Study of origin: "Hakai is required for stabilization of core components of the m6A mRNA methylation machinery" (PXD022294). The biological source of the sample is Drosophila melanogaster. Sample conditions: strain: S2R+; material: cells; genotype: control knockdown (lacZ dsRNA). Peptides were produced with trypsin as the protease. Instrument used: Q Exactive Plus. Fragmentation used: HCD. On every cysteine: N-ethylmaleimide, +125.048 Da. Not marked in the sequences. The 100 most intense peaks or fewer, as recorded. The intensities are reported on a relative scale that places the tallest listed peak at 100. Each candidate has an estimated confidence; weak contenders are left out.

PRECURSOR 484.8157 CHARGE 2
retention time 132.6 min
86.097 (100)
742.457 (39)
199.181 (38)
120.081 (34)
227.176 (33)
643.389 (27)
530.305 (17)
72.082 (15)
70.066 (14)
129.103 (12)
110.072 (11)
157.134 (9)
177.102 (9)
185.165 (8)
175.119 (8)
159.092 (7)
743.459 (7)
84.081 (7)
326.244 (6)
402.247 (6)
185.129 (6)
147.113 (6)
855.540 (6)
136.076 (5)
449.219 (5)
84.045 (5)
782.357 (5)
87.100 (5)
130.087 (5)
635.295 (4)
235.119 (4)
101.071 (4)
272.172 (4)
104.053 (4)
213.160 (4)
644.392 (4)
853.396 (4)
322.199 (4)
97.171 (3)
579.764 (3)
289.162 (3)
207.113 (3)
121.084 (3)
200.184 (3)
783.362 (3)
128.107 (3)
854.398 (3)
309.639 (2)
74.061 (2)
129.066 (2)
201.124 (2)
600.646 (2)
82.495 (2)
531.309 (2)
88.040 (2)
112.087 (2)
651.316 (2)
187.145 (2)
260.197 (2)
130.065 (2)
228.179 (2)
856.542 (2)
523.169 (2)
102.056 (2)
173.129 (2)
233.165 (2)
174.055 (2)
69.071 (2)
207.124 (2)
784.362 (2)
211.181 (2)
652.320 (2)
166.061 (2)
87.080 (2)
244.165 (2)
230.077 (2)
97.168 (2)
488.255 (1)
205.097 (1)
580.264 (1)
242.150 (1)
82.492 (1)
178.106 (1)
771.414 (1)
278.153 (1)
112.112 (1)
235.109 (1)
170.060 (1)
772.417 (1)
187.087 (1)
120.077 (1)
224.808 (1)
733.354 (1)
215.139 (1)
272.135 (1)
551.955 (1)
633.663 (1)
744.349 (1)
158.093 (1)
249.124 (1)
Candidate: LLVIQLNR (prob. 99%)
Calculated mass: 967.6179 Da
Precursor error: -1.0 ppm
Intensity explained: 59%
Bond coverage: 7 of 7
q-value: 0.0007
Species: Drosophila melanogaster
Precursor neutral mass: 967.617 Da
Residues the ladder does not order: none
Matched peaks: [(72.082, "immonium V"), (84.045, "immonium Q-17"), (86.097, "immonium L/I"), (87.100, "immonium L/I iso1"), (101.071, "immonium Q"), (112.087, "immonium R-17"), (158.093, "y1-17"), (175.119, "y1"), (185.165, "LV-28 internal"), (199.181, "a2"), (200.184, "a2 iso1"), (213.160, "LV internal"), (227.176, "b2"), (228.179, "b2 iso1"), (242.150, "IQ internal"), (272.135, "y2-17"), (289.162, "y2"), (322.199, "y5^2"), (326.244, "b3"), (402.247, "y3"), (530.305, "y4"), (531.309, "y4 iso1"), (643.389, "y5"), (644.392, "y5 iso1"), (742.457, "y6"), (743.459, "y6 iso1"), (855.540, "y7"), (856.542, "y7 iso1")]